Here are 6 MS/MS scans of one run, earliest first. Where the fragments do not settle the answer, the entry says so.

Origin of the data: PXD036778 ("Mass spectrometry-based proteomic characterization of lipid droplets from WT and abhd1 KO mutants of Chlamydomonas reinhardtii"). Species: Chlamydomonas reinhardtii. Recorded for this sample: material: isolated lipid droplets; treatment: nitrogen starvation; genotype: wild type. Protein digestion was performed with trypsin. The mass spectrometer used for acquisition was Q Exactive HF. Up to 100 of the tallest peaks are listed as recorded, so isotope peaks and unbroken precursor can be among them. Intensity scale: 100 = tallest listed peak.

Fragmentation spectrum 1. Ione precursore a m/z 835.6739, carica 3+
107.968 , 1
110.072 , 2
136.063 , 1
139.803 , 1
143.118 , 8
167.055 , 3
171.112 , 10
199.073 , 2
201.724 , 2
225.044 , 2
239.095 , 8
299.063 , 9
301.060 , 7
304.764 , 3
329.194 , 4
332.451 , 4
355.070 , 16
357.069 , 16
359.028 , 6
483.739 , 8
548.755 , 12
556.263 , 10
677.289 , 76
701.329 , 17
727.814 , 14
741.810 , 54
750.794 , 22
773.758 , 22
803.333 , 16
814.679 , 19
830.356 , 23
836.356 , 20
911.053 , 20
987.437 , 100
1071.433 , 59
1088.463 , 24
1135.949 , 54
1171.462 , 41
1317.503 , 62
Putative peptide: VAESAEREDHGGDEEEQEDM(ox)AR, 0.60
Neutral mass: 2504.000 Da
Peak assignments: 110.072 (immonium H); 143.118 (a2); 171.112 (b2); 329.194 (y3-CH4SO); 677.289 (b13^2); 741.810 (b14^2); 750.794 (y13-H2O^2); 987.437 (b9)

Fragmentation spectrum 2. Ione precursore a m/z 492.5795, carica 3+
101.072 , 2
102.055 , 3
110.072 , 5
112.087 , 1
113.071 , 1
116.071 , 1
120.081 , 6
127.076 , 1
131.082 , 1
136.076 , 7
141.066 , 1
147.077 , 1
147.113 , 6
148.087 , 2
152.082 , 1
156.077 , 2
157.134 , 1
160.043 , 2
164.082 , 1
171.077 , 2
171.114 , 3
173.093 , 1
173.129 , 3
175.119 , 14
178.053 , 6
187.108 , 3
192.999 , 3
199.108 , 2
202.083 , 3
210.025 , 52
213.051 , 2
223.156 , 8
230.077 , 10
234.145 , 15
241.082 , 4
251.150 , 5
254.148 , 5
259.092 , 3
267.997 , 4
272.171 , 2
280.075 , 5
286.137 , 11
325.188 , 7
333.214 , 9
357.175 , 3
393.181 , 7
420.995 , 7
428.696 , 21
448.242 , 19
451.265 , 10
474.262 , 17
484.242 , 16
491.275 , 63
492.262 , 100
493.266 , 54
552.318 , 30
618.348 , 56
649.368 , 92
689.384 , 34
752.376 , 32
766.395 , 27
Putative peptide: ISAEEEQAGLDVSK, 0.90
Molecular formula: C61H102N16O26
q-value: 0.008
Neutral mass: 1474.717 Da
Peak assignments: 101.072 (immonium Q); 102.055 (immonium E); 147.113 (y1); 173.129 (a2); 234.145 (y2); 254.148 (b3-H2O); 333.214 (y3); 357.175 (AGLD internal); 448.242 (y4); 618.348 (y6); 689.384 (y7)

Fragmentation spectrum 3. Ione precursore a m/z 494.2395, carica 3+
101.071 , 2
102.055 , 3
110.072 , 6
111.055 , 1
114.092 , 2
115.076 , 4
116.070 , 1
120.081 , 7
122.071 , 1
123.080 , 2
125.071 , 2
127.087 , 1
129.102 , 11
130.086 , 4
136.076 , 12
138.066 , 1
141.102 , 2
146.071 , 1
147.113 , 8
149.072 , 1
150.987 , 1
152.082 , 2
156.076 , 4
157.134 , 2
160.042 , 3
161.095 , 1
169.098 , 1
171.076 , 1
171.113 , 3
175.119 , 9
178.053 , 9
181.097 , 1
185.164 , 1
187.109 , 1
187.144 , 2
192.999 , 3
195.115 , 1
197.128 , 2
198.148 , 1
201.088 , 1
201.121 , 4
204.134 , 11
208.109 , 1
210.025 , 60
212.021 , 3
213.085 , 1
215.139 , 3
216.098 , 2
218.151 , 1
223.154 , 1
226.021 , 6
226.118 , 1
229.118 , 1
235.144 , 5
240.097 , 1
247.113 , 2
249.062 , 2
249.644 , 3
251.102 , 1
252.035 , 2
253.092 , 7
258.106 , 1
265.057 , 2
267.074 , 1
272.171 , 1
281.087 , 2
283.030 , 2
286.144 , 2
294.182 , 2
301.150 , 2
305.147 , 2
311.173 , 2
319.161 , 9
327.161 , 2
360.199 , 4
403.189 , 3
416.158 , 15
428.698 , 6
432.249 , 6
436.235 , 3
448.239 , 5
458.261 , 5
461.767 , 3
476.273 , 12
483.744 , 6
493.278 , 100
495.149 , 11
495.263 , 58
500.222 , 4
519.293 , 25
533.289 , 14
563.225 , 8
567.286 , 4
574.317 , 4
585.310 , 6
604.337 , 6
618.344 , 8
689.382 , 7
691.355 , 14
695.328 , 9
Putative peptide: VYDHFQSATLDGK, 0.99
Molecular formula: C66H97N17O22
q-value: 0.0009
Protein match: Dolichyl-diphosphooligosaccharide--protein glycosyltransferase 48 kDa subunit (CHLRE_14g614100v5, A0A2K3CXI7)
Location: 133-145
Neutral mass: 1479.697 Da
Peak assignments: 101.071 (immonium Q); 110.072 (immonium H); 120.081 (immonium F); 129.102 (y1-H2O); 130.086 (y1-NH3); 136.076 (immonium Y); 147.113 (y1); 187.109 (y2-NH3); 204.134 (y2); 208.109 (y4-NH3^2); 235.144 (a2); 301.150 (y3-H2O); 319.161 (y3); 416.158 (YDH internal); 432.249 (y4); 483.744 (y9^2); 500.222 (HFQS internal); 533.289 (y5); 563.225 (YDHF internal); 604.337 (y6); 691.355 (y7)

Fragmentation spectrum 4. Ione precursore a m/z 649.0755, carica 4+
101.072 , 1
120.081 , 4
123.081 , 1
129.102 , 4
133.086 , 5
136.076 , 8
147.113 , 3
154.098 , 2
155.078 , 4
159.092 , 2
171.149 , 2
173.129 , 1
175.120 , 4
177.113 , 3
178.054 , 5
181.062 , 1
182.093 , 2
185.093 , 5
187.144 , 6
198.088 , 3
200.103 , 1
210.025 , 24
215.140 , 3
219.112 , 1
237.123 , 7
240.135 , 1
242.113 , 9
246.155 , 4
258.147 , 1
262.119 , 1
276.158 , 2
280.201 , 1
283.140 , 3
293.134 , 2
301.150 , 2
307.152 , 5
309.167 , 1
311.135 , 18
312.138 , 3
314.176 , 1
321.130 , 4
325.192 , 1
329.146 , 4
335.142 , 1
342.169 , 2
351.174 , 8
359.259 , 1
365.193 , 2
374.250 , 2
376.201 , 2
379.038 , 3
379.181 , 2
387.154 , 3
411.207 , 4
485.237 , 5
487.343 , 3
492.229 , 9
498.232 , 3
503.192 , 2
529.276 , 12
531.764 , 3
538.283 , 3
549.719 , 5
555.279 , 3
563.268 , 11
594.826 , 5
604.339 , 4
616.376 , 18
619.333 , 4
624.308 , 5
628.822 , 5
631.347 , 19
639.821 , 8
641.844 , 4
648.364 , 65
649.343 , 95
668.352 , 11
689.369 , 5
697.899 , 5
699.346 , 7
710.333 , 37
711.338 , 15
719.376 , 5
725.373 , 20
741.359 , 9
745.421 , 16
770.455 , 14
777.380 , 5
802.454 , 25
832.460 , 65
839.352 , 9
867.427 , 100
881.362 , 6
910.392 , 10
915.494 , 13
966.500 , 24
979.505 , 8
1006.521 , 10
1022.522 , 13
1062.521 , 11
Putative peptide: QATYTTTRLGIFNM(ox)M(ox)SEELKAR, 0.90
Molecular formula: C110H181N31O37S2
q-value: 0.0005
Protein match: Mitochondrial substrate carrier protein (CHLRE_16g672650v5, A0A2K3CVN0)
Location: 52-73
Neutral mass: 2592.273 Da
Peak assignments: 101.072 (a1); 120.081 (immonium F); 136.076 (immonium Y); 175.120 (y1); 182.093 (b2-H2O); 200.103 (b2); 246.155 (y2); 283.140 (b3-H2O); 301.150 (b3); 374.250 (y3); 487.343 (y4); 538.283 (b10-H2O^2); 594.826 (b11-H2O^2); 616.376 (y5); 668.352 (b12-H2O^2); 725.373 (b13-H2O^2); 745.421 (y6); 832.460 (y7); 915.494 (y8-CH4SO); 979.505 (y8); 1006.521 (y17-NH3^2); 1062.521 (y9-CH4SO)

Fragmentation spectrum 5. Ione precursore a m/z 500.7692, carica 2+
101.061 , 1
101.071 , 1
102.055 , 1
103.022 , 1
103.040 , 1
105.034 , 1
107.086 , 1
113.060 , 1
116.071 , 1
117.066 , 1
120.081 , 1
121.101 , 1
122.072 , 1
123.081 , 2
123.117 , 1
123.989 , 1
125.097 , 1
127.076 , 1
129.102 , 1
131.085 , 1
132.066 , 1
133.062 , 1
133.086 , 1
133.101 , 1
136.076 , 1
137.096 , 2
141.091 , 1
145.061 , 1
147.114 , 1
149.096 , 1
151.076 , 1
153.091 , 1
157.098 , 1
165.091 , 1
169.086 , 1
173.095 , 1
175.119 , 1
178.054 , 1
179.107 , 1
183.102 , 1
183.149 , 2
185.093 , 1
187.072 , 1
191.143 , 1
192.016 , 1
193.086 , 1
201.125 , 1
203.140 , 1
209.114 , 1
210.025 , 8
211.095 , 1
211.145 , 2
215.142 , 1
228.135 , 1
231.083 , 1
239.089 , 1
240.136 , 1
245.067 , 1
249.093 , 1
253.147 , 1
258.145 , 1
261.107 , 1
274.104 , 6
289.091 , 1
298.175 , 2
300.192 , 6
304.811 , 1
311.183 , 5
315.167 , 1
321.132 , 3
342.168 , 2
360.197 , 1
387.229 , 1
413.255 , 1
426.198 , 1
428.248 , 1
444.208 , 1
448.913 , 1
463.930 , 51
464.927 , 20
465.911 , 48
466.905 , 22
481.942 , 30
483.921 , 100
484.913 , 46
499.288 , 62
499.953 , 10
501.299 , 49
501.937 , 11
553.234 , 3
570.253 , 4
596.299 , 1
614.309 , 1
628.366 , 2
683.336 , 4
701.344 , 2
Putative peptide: SGELGGLSPLA, 0.90
Molecular formula: C43H73N11O16
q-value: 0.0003
Protein match: Mitochondrial NADH:ubiquinone oxidoreductase 16 kDa subunit (CHLRE_08g378050v5, Q6QAY0)
Location: 120-130
Neutral mass: 999.524 Da
Peak assignments: 102.055 (immonium E); 117.066 (a2); 145.061 (b2); 203.140 (y2); 274.104 (b3); 300.192 (y3); 387.229 (y4); 426.198 (b5-H2O); 444.208 (b5); 596.299 (b7-H2O); 614.309 (b7); 683.336 (b8-H2O); 701.344 (b8)

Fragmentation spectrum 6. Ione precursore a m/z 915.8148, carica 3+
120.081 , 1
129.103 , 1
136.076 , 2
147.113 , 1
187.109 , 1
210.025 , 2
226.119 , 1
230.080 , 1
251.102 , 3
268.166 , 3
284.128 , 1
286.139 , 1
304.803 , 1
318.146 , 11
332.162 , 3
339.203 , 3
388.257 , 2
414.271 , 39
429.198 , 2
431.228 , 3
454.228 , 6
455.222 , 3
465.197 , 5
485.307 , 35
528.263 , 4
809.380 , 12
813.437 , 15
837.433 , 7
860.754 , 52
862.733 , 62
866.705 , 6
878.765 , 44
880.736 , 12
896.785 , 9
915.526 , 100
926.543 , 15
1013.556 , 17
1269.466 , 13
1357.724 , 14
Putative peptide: YSVDVALSPDNKVTATASINDVAPGIK, 0.90
Molecular formula: C120H197N31O42
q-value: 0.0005
Protein match: Uncharacterized protein (CHLRE_05g241950v5, A8I528)
Location: 68-94
Neutral mass: 2744.423 Da
Peak assignments: 129.103 (y1-H2O); 136.076 (immonium Y); 147.113 (y1); 226.119 (APG internal); 251.102 (b2); 268.166 (VAP internal); 286.139 (DVA internal); 332.162 (b3-H2O); 339.203 (APGI internal); 414.271 (y4); 455.222 (PDNK internal); 465.197 (b4); 485.307 (y5); 813.437 (y8); 1013.556 (y10); 1357.724 (y14)